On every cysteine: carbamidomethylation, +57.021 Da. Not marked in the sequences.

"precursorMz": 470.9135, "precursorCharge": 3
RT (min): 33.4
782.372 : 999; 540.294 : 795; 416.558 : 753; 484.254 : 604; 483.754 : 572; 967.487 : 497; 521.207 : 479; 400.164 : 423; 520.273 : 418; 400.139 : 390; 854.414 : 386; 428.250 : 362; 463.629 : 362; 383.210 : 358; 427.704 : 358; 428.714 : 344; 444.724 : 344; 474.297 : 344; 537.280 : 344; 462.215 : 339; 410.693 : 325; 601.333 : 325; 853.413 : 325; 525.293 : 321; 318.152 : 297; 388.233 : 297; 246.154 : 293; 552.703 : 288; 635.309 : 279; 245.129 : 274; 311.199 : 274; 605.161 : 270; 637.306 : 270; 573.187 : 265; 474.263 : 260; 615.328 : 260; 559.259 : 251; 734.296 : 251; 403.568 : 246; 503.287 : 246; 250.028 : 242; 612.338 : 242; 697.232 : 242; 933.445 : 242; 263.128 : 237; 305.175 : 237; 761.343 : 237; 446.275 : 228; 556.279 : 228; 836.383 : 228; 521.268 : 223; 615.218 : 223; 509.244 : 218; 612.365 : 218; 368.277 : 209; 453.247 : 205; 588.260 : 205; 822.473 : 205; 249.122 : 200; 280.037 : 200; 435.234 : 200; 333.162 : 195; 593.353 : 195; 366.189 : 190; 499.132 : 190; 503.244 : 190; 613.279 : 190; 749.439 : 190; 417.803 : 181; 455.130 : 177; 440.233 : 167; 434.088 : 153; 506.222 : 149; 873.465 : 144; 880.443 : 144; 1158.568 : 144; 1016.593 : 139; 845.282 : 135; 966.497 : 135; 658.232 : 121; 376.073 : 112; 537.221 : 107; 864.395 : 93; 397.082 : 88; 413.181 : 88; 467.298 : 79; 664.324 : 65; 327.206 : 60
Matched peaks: 246.154 = y2 +AR | 383.210 = y3 +H | 520.273 = y4 +H | 635.309 = y5 +D | 318.152 = y5^2+ | 782.372 = y6 +F | 853.413 = y7 +A | 966.497 = y8 +L | 483.754 = y8^2+ | 540.294 = y9^2+ +L | 366.189 = y3-NH3 | 503.244 = y4-NH3 | 836.383 = y7-NH3 | 615.328 = y11-H2O^2+ | 873.465 = b8-H2O | 400.164 = internal FDH | 537.221 = internal FDHH | 484.254 = y8^2+ isotope
Suggested sequence: YPALLAFDHHAR [almost certain]
Chemical formula: C66H95N19O16
Calculated monoisotopic mass: 1409.7204 Da
Mass error: -1.2 ppm
Bonds covered: 8 of 11
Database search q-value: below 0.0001
Protein's organism: Caulobacter vibrioides

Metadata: The origin of the sample is Caulobacter vibrioides NA1000. Sample conditions: strain: NA1000; material: whole cells. Proteolysis: trypsin. Instrument used: timsTOF Pro.